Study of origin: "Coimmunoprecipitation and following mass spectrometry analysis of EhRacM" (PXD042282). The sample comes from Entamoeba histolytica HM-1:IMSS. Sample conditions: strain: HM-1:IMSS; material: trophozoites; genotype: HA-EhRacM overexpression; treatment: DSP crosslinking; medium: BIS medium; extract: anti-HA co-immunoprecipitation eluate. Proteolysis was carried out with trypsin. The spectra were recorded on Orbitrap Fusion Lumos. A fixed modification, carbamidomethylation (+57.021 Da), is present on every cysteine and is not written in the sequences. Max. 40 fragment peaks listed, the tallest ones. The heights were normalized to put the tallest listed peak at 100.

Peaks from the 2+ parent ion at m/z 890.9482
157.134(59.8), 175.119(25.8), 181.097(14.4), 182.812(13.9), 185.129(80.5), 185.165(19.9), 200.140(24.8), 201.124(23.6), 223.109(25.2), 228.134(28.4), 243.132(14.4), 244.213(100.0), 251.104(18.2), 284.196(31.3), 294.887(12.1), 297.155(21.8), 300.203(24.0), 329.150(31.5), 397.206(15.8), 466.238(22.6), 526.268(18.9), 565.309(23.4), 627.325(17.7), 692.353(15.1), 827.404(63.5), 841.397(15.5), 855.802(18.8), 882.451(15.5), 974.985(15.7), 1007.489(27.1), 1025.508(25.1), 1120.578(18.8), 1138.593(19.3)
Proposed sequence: SLQHVFDPTINLSYF
Estimated confidence: very high, 99%
Modifications: none
Elemental formula: C84H121N19O24
Backbone bonds with an ion: 7 of 14
Protein match: F-box domain-containing protein (EHI_092200, C4LUY5)
Observed mass: 1779.882 Da
Stretches of unproven order: S1-L2, Q3-H4, F6-D7, P8-T9, N11-S13, Y14-F15
Fragment assignments: 201.124 = b2, 329.150 = y2, 466.238 = b4, 565.309 = b5, 827.404 = b7, 1007.489 = b9-H2O, 1025.508 = b9, 1120.578 = b10-H2O, 1138.593 = b10